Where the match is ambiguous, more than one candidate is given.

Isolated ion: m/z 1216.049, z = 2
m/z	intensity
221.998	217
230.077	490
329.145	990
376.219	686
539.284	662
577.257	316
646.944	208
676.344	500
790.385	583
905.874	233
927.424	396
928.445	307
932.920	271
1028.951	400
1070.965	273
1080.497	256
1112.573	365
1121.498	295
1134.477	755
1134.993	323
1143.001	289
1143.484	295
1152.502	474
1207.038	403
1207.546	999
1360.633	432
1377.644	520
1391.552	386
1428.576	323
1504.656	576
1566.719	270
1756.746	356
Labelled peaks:
| m/z | ion |
|---|---|
| 376.22 | y3+ |
| 539.28 | y4+ |
| 676.34 | y5+ |
| 790.39 | y6+ |
| 1377.64 | y11+ |
| 230.08 | b2+ |
| 329.15 | b3+ |
| 577.26 | b5+ |
| 1391.55 | b12+ |
| 1504.66 | b13+ |
| 1143.00 | b19++ |
| 1360.63 | y11-NH3+ |
| 1134.48 | b19-NH3++ |
| 1207.04 | prec-H2O++ |
| 1207.55 | prec-NH3++ |
Top candidate: GD(cam)VFTC(cam)SVMHEALHNHYTQK (prob. 0.35) / (cam)-GDVFTC(cam)SVMHEALHNHYTQK (prob. 0.35)
The site of the modification is ambiguous.
Measured neutral mass: 2430.083 Da

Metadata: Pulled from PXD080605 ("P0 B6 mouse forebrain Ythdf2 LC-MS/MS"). The sample was taken from Mus musculus. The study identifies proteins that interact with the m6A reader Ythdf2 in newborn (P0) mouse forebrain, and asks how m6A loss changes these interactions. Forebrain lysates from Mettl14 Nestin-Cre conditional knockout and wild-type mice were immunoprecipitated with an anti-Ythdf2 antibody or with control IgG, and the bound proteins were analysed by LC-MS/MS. Experimental condition: strain: C57BL/6; material: forebrain; time: postnatal day 0; genotype: wild type; treatment: Ythdf2 antibody pull-down; extract: co-immunoprecipitation, in-gel digest. Proteolytic enzyme: trypsin. Spectra were recorded on Q Exactive Plus using HCD fragmentation.